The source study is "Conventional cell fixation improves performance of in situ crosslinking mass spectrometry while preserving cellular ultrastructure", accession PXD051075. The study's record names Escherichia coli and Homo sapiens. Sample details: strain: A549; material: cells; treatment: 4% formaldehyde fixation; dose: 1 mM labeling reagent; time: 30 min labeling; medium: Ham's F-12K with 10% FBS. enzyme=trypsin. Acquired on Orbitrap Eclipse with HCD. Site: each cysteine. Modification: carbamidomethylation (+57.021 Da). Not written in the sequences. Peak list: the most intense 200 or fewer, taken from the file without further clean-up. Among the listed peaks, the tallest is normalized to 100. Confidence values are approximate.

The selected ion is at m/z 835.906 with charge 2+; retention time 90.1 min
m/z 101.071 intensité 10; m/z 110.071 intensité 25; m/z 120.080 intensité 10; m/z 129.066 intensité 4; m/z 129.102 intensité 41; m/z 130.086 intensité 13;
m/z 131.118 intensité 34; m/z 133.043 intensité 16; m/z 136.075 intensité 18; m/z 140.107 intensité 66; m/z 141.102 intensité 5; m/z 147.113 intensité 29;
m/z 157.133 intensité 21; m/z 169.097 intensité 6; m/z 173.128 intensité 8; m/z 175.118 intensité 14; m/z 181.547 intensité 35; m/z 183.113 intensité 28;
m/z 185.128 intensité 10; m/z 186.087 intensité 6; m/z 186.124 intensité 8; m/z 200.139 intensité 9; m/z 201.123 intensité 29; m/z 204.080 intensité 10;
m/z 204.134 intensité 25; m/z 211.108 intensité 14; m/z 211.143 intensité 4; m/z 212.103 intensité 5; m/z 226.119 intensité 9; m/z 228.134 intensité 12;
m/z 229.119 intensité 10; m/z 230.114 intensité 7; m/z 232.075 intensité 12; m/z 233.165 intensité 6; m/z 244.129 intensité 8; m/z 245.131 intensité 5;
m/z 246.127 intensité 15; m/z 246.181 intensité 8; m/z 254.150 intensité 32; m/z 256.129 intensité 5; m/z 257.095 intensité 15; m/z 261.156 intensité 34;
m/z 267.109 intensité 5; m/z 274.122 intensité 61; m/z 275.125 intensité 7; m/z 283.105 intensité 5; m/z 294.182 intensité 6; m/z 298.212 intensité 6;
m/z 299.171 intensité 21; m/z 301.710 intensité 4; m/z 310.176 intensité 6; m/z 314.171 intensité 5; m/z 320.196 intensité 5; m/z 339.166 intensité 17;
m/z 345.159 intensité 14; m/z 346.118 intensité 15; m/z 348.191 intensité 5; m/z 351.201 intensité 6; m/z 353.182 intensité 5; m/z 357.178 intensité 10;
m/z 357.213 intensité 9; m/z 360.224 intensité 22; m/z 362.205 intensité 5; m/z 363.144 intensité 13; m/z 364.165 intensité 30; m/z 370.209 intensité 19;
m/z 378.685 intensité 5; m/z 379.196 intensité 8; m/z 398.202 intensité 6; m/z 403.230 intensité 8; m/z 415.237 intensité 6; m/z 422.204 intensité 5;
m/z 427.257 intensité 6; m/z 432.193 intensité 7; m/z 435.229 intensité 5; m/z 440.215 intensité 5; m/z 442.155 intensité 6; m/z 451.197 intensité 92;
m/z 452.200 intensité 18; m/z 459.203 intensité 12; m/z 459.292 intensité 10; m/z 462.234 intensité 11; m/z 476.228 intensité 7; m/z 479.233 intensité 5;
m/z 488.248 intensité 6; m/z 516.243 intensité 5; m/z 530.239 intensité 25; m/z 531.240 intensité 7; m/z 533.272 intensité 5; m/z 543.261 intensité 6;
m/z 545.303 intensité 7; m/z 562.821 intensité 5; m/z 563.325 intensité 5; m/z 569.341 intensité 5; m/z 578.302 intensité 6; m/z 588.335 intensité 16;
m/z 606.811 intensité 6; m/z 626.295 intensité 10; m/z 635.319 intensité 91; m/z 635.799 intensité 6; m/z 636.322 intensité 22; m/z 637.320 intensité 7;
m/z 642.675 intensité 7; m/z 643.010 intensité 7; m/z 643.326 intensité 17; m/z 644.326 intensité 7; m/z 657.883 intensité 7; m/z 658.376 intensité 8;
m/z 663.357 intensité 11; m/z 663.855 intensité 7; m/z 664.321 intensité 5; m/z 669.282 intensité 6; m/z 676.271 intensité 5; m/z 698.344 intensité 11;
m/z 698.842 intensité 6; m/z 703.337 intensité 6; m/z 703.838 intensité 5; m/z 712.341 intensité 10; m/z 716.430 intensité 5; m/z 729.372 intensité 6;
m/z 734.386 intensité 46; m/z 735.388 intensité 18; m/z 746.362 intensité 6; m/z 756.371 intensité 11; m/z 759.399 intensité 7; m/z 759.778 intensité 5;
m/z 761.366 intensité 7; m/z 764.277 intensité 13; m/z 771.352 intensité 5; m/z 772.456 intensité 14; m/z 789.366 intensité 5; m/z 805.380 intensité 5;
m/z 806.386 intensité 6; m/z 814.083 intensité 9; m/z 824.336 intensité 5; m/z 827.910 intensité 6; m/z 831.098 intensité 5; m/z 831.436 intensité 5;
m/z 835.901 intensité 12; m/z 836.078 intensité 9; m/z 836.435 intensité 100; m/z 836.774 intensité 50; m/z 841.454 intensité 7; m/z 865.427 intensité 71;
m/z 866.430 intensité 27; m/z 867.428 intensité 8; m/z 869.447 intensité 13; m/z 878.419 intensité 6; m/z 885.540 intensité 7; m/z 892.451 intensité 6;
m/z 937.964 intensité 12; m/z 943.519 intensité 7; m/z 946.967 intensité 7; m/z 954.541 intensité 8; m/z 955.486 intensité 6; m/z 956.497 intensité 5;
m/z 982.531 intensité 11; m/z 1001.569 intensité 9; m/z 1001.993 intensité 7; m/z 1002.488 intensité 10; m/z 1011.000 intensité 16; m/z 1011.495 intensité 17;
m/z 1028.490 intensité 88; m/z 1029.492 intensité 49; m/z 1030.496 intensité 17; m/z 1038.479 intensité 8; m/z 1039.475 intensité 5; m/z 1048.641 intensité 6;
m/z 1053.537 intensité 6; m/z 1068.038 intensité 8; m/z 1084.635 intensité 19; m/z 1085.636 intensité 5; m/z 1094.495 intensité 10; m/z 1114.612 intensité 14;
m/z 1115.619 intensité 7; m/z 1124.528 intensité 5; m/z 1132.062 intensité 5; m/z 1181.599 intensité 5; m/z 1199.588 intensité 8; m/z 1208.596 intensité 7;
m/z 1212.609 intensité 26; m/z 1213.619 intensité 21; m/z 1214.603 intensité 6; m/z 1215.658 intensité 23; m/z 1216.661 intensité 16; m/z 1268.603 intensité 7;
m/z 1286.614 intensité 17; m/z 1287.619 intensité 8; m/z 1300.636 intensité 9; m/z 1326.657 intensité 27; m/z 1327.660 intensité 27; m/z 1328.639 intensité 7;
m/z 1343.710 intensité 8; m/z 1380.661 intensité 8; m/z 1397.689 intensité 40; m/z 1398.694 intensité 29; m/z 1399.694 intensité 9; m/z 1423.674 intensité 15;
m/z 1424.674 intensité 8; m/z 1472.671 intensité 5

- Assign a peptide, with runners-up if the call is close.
  ICANK[Propionyl]YMVK[Propionyl]SCGK, probability 0.90

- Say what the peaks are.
  147.113 y1 +K | 204.134 y2 +G | 364.165 y3 +C | 451.197 y4 +S | 635.319 y5 +K[Propionyl] | 734.386 y6 +V | 865.427 y7 +M | 1028.490 y8 +Y | 1212.609 y9 +K[Propionyl] | 606.811 y9^2 | 1326.657 y10 +N | 1397.689 y11 +A | 274.122 b2 +IC | 345.159 b3 +A | 459.203 b4 +N | 643.326 b5 +K[Propionyl] | 806.386 b6 +Y | 129.102 y1-18 | 130.086 y1-17 | 186.124 y2-18 | 1380.661 y11-17 | 626.295 b5-17 | 789.366 b6-17 | 246.127 a2 | 835.901 parent^2 | 346.118 internal CAN | 370.209 internal ANK[Propionyl] | 415.237 internal MVK[Propionyl] | 432.193 internal K[Propionyl]SC | 462.234 internal NK[Propionyl]Y | 479.233 internal K[Propionyl]YM | 530.239 internal CANK[Propionyl] | 533.272 internal ANK[Propionyl]Y | 578.302 internal K[Propionyl]YMV | 133.043 Imm-C(cam) | 136.075 Imm-Y | 275.125 b2 iso1 | 452.200 y4 iso1 | 531.240 internal CANK[Propionyl] iso1 | 636.322 y5 iso1 | 637.320 y5 iso2 | 644.326 b5 iso1 | 735.388 y6 iso1 | 866.430 y7 iso1 | 867.428 y7 iso2 | 1029.492 y8 iso1 | 1030.496 y8 iso2 | 1213.619 y9 iso1 | 1327.660 y10 iso1 | 1398.694 y11 iso1 | 1399.694 y11 iso2